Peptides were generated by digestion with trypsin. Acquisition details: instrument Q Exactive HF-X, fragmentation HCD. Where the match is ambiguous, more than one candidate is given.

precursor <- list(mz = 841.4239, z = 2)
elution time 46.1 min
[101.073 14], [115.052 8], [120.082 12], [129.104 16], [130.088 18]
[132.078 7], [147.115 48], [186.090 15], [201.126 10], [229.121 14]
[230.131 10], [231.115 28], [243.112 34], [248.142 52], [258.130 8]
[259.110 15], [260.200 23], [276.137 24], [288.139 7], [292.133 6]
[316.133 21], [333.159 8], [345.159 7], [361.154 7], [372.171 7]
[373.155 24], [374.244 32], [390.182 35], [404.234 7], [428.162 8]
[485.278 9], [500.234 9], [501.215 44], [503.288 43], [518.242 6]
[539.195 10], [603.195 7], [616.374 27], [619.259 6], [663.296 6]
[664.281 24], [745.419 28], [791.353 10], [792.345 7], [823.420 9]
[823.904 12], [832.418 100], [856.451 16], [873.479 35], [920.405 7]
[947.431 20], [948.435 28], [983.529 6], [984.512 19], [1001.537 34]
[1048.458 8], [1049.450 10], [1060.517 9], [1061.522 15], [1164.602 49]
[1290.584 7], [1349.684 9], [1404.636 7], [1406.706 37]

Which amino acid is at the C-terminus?
Lysine, K.

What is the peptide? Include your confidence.
1. QFGGQYQQEIENIK | 99%

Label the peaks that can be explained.
147.115: y1; 260.200: y2; 374.244: y3; 503.288: y4; 616.374: y5; 745.419: y6; 873.479: y7; 1001.537: y8; 1164.602: y9; 1349.684: y11; 1406.706: y12; 276.137: b2; 333.159: b3; 390.182: b4; 518.242: b5; 129.104: y1-H2O; 130.088: y1-NH3; 485.278: y4-H2O; 856.451: y7-NH3; 983.529: y8-H2O; 984.512: y8-NH3; 258.130: b2-H2O; 259.110: b2-NH3; 316.133: b3-NH3; 372.171: b4-H2O; 373.155: b4-NH3; 500.234: b5-H2O; 501.215: b5-NH3; 663.296: b6-H2O; 664.281: b6-NH3; 791.353: b7-H2O; 792.345: b7-NH3; 920.405: b8-NH3; 1048.458: b9-H2O; 1049.450: b9-NH3; 1290.584: b11-H2O; 1404.636: b12-H2O; 101.073: a1; 248.142: a2; 832.418: p-H2O²⁺; 115.052: int(GG); 186.090: int(GQ); 243.112: int(GGQ); 292.133: int(QY); 120.082: imm. F

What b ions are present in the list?
b2, b3, b4 and b5.

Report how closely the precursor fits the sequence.
The m/z should be 841.4127 in theory, so the error is +13.4 ppm.